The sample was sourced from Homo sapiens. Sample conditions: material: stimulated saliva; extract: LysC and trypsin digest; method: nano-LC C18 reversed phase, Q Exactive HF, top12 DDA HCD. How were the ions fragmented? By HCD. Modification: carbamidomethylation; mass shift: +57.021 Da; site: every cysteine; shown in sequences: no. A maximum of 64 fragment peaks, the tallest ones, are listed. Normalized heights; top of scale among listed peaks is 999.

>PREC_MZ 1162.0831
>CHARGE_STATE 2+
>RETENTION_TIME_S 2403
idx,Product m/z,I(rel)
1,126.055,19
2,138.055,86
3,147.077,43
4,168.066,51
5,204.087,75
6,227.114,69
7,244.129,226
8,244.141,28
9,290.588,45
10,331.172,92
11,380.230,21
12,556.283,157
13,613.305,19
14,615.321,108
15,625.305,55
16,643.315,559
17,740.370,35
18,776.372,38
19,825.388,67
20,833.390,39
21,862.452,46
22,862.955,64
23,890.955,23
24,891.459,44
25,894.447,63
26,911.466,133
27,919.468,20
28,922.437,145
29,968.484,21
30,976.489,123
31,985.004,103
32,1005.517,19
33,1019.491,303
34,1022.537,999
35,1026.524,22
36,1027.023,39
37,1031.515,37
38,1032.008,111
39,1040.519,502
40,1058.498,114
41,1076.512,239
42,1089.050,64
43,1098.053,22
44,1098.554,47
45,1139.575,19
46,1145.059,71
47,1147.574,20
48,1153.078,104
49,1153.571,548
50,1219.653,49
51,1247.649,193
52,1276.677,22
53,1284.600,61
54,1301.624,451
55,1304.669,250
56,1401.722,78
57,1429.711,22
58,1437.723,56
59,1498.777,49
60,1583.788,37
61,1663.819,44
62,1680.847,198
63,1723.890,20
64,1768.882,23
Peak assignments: {"y1": 147.077, "y2": 244.129, "y8": 825.388, "y9": 922.437, "y10": 1019.491, "y11": 1076.512, "y13": 1301.624, "y14": 1429.711, "y16": 1583.788, "y17": 1680.847, "b2": 244.141, "b3": 331.172, "b5": 556.283, "b6": 643.315, "b7": 740.370, "b9": 894.447, "b10": 1022.537, "b12": 1247.649, "b13": 1304.669, "b14": 1401.722, "b15": 1498.777, "b17": 1723.890, "b17^2+": 862.452, "b18^2+": 890.955, "b19^2+": 919.468, "b20^2+": 976.489, "b21^2+": 1040.519, "b22^2+": 1089.050, "y13-17": 1284.600, "y17-17": 1663.819, "b2-17": 227.114, "b6-18": 625.305, "b10-17": 1005.517, "b12-18^2+": 615.321, "b21-18^2+": 1031.515, "b21-17^2+": 1032.008, "a12": 1219.653, "a13": 1276.677, "p-18^2+": 1153.078, "p-17^2+": 1153.571, "int(PPGK)": 380.230, "b17^2+ M+1": 862.955, "b18^2+ M+1": 891.459}
Peptide call: SRSPQSPPGKPQGPPPQGGNQPQ
Match confidence: high, 99%
Modified residues: none
Formula: C98H155N33O33
Explained intensity: 86%
Protein: Basic salivary proline-rich protein 1 (PRB1, P04280)
Observed mass: 2322.152 Da